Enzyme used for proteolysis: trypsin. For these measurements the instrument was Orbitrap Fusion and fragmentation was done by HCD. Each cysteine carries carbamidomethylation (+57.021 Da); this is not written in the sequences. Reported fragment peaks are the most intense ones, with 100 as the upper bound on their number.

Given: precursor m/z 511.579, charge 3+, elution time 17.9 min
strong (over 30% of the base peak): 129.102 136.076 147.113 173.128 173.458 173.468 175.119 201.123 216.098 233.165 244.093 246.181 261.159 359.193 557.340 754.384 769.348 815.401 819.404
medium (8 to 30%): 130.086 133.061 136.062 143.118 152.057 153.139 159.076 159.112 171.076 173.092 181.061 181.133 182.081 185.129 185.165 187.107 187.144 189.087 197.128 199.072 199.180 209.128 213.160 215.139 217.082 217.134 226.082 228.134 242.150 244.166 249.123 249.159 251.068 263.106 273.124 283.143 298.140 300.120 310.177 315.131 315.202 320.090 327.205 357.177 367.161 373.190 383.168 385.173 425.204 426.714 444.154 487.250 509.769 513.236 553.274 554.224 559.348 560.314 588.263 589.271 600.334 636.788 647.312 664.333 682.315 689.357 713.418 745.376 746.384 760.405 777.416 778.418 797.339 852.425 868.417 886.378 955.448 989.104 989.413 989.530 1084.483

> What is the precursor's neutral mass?
1531.715 Da [(m/z − 1.00728) × 3].

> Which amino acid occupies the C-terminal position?
Lysine, i.e. K.

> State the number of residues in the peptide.
Residues: 14.

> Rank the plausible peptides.
LFTSESVSEGHPDK - 0.98

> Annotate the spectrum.
y1-H2O at 129.102, y1-NH3 at 130.086, y1 at 147.113, a2 at 233.165, b2 at 261.159, y3 at 359.193, y7^2+ at 385.173, y5 at 553.274, y12^2+ at 636.788, y6 at 682.315, y7 at 769.348, y8 at 868.417, y9 at 955.448, y10 at 1084.483

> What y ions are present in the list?
y1, y3, y5, y6, y7, y8, y9, y10 and y12.

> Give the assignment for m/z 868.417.
Peak m/z 868.417 -> y8: the last 8 residues (VSEGHPDK), charge 1+.